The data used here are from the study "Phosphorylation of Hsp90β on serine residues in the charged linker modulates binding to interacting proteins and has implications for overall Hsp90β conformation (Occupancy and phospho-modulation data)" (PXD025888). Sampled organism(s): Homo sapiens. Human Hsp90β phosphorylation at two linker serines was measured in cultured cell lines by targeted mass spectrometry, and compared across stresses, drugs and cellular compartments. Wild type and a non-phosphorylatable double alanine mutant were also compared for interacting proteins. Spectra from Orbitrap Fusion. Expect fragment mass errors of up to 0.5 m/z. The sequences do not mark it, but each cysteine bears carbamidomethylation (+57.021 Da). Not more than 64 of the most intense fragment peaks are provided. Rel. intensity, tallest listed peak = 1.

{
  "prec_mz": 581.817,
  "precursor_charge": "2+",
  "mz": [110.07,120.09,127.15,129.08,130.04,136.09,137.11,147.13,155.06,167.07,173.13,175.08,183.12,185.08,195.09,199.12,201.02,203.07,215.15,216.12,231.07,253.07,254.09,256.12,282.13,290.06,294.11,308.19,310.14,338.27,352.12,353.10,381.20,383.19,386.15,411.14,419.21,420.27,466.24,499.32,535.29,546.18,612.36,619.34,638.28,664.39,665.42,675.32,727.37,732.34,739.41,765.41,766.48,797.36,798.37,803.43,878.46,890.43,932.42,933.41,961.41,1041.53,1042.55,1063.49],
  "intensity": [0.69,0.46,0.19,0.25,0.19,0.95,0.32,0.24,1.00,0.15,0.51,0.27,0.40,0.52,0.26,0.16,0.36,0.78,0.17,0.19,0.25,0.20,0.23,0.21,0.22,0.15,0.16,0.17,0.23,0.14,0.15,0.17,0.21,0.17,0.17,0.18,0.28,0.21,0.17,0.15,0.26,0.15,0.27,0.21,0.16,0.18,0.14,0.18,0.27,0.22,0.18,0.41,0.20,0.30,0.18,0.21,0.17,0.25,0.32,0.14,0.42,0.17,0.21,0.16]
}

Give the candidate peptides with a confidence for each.
VMEALSLYTK(+8)
Probability: 0.99

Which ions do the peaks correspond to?
immonium Y (136.09), y1+ (155.06), a2+ (203.07), b2+ (231.07), y2+ (256.12), y5++ (310.14), y3+ (419.21), y5+ (619.34), y6+ (732.34), y7+ (803.43), y8+ (932.42), y8+ iso1 (933.41), y9+ (1063.49)